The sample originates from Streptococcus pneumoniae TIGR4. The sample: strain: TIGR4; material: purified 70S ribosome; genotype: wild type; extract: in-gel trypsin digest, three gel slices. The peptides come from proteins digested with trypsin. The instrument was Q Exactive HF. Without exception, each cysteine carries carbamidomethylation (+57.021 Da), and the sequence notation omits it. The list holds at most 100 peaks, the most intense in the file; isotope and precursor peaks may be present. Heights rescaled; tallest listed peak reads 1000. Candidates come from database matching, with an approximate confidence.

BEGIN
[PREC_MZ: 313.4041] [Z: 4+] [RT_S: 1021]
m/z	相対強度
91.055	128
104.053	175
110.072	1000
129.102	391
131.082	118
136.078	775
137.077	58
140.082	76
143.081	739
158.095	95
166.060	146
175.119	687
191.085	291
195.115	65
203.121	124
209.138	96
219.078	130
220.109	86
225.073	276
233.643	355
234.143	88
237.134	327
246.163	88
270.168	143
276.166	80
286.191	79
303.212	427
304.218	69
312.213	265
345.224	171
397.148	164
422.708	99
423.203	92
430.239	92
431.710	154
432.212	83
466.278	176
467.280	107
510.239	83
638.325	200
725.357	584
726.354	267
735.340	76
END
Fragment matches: y1+ +R at 175.119, y2+ +K at 303.212, y3+ +Y at 466.278, y3++ at 233.643, y5+ +GD at 638.325, y6+ +S at 725.357, y7++ +H at 431.710, y1-NH3+ at 158.095, y2-NH3+ at 286.191, y7-H2O++ at 422.708, y7-NH3++ at 423.203, a2+ at 131.082, int(SM-CO) at 191.085, int(VH-CO) at 209.138, int(SM) at 219.078, int(VH) at 237.134, int(HSGD) at 397.148, immonium M at 104.053, immonium H at 110.072, immonium Y at 136.078, y3++ M+1 at 234.143, y2+ M+1 at 304.218, y7++ M+1 at 432.212, y3+ M+1 at 467.280, y6+ M+1 at 726.354
ID: ASMVHSGDYKR [firm]
Modifications: none | Chemical formula: C52H83N17O17S | Theoretical neutral mass: 1249.5874 Da | Precursor error: -0.0 ppm | Matched intensity: 68% | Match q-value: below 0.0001 | Protein match: Large ribosomal subunit protein bL35 (rpmI, P66278) | Protein positions: 47-57 | Organism: Streptococcus pneumoniae | Neutral mass: 1249.587 Da